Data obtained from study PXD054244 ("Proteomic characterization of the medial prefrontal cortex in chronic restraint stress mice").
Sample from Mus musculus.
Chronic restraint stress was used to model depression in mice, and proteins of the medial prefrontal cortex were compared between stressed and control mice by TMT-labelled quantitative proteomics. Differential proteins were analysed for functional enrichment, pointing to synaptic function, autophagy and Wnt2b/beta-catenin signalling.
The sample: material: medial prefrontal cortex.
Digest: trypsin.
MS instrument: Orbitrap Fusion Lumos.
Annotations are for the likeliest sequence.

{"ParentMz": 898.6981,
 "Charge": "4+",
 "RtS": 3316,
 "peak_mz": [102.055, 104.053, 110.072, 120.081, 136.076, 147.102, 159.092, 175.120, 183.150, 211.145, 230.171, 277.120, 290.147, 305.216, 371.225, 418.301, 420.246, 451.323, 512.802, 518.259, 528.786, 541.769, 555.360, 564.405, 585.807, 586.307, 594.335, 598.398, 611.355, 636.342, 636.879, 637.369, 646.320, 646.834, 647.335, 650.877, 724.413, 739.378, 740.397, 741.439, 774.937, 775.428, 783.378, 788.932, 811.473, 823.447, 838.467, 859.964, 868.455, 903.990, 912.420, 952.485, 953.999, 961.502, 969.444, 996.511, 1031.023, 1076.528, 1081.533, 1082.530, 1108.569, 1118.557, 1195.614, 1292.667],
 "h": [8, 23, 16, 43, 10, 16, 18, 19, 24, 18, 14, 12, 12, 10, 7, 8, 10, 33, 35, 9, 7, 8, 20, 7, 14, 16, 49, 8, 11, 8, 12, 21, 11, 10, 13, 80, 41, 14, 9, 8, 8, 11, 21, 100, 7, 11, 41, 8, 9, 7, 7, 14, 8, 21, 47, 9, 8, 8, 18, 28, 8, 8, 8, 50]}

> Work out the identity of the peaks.
788.932 b8++; 650.877 b6++; 1292.667 y11; 594.335 b5++; 969.444 y8; 120.081 F immonium; 838.467 b9++; 724.413 b7++; 512.802 b4++; 1082.530 y9; 183.150 int. PL-CO; 104.053 M immonium; 961.502 b11++; 783.378 y6; 175.120 y1; 211.145 int. PL; 110.072 H immonium; 647.335 y11++ isotope; 290.147 y2; 277.120 int. FE; 646.320 y5; 420.246 b1; 136.076 Y immonium; 646.834 y11++; 305.216 intact tag; 518.259 y4; 102.055 E immonium; 1076.528 b13-NH3++; 1195.614 y10; 541.769 y9++; 912.420 y7; 903.990 b10++

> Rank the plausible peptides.
[TMTpro]-DGK[TMTpro]DYIFEVMDC[Carbamidomethyl]SMPLIGEHQVEDR
Estimated confidence: 0.99
Could also be: none close

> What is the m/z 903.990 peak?
The m/z 903.990 peak is b10++, meaning the first 10 residues (DGKDYIFEVM), charge 2+.

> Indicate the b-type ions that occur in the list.
b1, b4, b5, b6, b7, b8, b9, b10 and b11.

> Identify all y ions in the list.
y1, y2, y4, y5, y6, y7, y8, y9, y10 and y11.

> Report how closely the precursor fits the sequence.
Expected m/z 898.6908; deviation +8.1 ppm.